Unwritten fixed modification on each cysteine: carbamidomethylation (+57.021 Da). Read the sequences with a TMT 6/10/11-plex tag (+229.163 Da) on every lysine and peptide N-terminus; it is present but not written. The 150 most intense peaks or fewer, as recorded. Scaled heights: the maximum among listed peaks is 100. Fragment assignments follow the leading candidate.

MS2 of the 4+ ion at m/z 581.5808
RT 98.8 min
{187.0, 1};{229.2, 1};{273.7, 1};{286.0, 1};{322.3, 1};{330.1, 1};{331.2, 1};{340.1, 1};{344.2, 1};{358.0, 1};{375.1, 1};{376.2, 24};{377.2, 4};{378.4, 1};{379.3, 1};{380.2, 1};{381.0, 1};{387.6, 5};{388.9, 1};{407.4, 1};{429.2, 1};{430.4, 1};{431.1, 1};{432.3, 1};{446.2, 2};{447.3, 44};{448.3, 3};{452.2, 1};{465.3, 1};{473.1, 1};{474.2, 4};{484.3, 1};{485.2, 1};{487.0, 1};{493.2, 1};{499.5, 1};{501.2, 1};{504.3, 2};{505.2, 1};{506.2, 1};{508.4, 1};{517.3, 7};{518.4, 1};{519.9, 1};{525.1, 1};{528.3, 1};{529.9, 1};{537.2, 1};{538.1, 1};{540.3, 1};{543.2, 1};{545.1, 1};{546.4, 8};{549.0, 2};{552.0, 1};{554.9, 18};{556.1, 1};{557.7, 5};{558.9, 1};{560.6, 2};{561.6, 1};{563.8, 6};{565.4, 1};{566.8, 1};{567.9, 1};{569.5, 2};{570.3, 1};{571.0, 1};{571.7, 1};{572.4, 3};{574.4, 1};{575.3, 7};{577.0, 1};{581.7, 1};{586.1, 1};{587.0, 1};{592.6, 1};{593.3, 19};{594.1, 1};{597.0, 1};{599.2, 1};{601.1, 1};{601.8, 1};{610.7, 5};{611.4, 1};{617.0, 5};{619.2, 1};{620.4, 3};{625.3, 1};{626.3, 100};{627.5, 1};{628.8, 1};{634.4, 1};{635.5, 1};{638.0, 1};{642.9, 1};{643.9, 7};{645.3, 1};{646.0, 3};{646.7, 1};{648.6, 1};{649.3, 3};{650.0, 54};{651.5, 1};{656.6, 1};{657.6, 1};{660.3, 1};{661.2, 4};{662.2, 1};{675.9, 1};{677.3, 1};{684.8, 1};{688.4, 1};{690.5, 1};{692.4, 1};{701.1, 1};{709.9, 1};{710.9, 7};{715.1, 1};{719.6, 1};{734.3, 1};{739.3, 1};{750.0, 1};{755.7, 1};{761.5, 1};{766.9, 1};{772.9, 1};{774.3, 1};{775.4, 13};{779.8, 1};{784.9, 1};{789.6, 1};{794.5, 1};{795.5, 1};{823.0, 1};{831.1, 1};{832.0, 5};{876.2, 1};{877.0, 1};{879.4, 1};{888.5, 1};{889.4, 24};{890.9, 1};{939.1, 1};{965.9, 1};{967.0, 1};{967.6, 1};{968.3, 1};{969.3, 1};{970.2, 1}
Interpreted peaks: 376.2 y1, 447.3 y2, 546.4 y3, 661.2 y4, 387.6 y5 2+, 710.9 b8 2+, 775.4 b9 2+, 832.0 b10 2+, 889.4 b11 2+, 474.2 b2-H2O, 593.3 a3, 377.2 y1 isotope, 448.3 y2 isotope, 662.2 y4 isotope
Possible peptides:
- DFEELKAEEIDVAK | 0.99
Calculated mass: 2322.2927 Da | Precursor error: +0.6 ppm | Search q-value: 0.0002 | Protein: Microtubule-associated protein 1B (Map1b, P14873) | Position in protein: 836-849 | Organism: Mus musculus | Order not fixed by the main ion series: D1-E8

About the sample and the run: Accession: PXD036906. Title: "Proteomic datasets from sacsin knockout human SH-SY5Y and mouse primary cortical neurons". Species of origin: Mus musculus. The digesting enzyme was trypsin. Fragmented by CID. Fragments were measured at unit resolution, so match them within 0.5 m/z.